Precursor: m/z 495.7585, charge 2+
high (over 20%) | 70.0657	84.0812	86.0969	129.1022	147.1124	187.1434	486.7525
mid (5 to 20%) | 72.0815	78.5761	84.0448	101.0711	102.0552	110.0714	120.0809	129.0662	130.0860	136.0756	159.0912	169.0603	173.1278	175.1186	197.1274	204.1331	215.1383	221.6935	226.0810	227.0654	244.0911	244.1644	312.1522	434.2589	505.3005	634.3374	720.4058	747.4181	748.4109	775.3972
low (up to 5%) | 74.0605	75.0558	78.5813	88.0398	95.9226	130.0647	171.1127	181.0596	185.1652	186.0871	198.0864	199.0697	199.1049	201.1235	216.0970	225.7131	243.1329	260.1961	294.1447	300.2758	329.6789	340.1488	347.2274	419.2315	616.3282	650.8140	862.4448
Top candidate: QDIEASSLK 99%
Mods: none
Molecular formula: C41H71N11O17
Theoretical neutral mass: 989.5029 Da
Precursor mass error: -0.5 ppm
Share of listed intensity explained: 60%
Bond coverage: 8 of 8
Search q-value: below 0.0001
Protein: Zinc finger-containing ubiquitin peptidase 1 (ZUP1, Q96AP4)
Protein's organism: Homo sapiens
Peak assignments: 86.0969 = imm L/I, 129.1022 = y1-18, 486.7525 = precursor-18^2+, 147.1124 = y1, 84.0812 = imm K-17, 101.0711 = a1, 84.0448 = imm E-18, 102.0552 = imm E, 634.3374 = y6, 505.3005 = y5, 130.0860 = y1-17, 215.1383 = internal IE-28, 434.2589 = y4, 226.0810 = b2-18, 244.0911 = b2, 227.0654 = b2-17, 747.4181 = y7, 173.1278 = internal SL-28, 216.0970 = a2, 260.1961 = y2, 88.0398 = imm D, 243.1329 = internal IE, 347.2274 = y3, 340.1488 = b3-17, 862.4448 = y8, 201.1235 = internal SL, 616.3282 = y6-18

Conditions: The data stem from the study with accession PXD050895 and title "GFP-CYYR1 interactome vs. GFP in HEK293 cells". Sampled organism(s): Homo sapiens. Conditions of this sample: strain: HEK293; material: cell lysate; extract: GFP-Trap affinity pull-down. The sample was digested using trypsin. Fragmentation: HCD; instrument: Q Exactive HF-X.